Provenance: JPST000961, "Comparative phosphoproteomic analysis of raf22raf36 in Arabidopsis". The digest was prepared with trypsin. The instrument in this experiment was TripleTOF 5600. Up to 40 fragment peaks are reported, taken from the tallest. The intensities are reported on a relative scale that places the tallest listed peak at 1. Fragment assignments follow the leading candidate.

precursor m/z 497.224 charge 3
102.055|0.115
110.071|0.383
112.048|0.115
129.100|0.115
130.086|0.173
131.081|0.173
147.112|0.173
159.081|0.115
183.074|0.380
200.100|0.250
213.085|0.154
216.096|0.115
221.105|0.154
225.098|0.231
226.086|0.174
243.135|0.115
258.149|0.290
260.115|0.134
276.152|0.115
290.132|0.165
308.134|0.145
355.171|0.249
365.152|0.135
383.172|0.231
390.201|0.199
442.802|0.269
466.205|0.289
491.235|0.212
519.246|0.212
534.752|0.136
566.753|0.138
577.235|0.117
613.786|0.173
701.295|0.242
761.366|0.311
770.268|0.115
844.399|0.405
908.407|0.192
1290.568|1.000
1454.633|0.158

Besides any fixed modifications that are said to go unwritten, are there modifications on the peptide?
Yep: oxidation on M7.

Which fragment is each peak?
147.11 y1; 276.15 y2; 390.20 y3; 519.25 y4; 260.12 y4(2+); 761.37 y6; 908.41 y7; 566.75 y9(2+); 1290.57 y11; 200.10 b2; 365.15 b7(2+); 129.10 y1-H2O; 130.09 y1-NH3; 258.15 y2-H2O; 844.40 y7-CH4SO; 534.75 y9-CH4SO(2+); 701.30 y12-NH3(2+); 183.07 b2-NH3; 491.24 prec-H2O(3+); 216.10 int QS; 225.10 int SH; 243.14 int EL; 383.17 int SASH; 102.06 imm. E; 110.07 imm. H

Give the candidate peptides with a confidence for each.
AQSASHM[+15.9949]ELENEK
Match confidence: 99%

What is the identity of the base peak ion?
m/z 1290.568: y11, the last 11 residues (SASHMELENEK), charge 1+.

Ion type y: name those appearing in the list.
y1, y2, y3, y4, y6, y7, y9 and y11.